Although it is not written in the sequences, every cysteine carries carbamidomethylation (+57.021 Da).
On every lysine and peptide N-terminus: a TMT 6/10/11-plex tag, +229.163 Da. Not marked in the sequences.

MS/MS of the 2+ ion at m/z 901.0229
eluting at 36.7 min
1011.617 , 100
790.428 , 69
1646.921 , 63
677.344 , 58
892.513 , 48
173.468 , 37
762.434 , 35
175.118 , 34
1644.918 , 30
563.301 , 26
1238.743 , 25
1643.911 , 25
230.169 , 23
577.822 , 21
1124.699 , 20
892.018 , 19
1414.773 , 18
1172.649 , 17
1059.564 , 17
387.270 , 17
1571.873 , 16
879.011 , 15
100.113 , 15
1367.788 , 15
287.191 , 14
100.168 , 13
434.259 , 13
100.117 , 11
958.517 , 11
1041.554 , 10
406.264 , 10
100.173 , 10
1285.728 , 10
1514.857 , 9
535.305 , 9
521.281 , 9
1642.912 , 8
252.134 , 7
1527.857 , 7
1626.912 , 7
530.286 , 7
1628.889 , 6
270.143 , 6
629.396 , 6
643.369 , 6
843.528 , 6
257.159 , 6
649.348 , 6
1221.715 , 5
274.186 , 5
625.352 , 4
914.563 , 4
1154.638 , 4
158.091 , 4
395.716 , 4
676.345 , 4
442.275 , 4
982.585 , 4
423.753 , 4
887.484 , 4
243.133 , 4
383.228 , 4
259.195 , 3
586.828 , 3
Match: GFENLPATLLELVR
How sure: 99%
Alternatives: nothing close
Elemental formula: C80[13C]4H138N19[15N]O23
Matched intensity: 69%
Species: Chaetomium thermophilum
Observed mass: 1800.031 Da
Residues whose order the peaks leave open: none
Peak assignments: 158.091 (y_1-17) | 175.118 (y_1) | 230.169 (intact tag) | 243.133 (internal LE) | 252.134 (internal PAT-18) | 257.159 (y_2-17) | 259.195 (a_1) | 270.143 (internal PAT) | 274.186 (y_2) | 287.191 (b_1) | 383.228 (internal LPAT) | 387.270 (y_3) | 406.264 (a_2) | 434.259 (b_2) | 535.305 (a_3) | 563.301 (b_3) | 625.352 (internal PATLLE) | 629.396 (y_5) | 649.348 (a_4) | 677.344 (b_4) | 762.434 (a_5) | 790.428 (b_5) | 843.528 (y_7) | 887.484 (b_6) | 892.018 (parent-18^2) | 892.513 (parent-17^2) | 914.563 (y_8) | 958.517 (b_7) | 1011.617 (y_9) | 1041.554 (b_8-18) | 1059.564 (b_8) | 1124.699 (y_10) | 1154.638 (b_9-18) | 1172.649 (b_9) | 1221.715 (y_11-17) | 1238.743 (y_11) | 1285.728 (b_10) | 1367.788 (y_12) | 1414.773 (b_11) | 1514.857 (y_13) | 1527.857 (b_12) | 1626.912 (b_13)

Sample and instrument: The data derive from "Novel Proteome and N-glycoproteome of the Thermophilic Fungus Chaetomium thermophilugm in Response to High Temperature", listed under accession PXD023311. The sample was taken from Thermochaetoides thermophila. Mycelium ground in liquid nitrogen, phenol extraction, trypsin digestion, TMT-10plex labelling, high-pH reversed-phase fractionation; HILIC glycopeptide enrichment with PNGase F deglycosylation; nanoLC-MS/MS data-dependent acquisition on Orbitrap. Conditions of this sample: strain: CGMCC 3.17990; material: mycelium; medium: CCM medium; time: 3 days growth; temperature: 30, 50 and 55 °C mixed in one TMT set; fraction: 3. For digestion, trypsin was used. Spectra from Q Exactive Plus, fragmentation method HCD.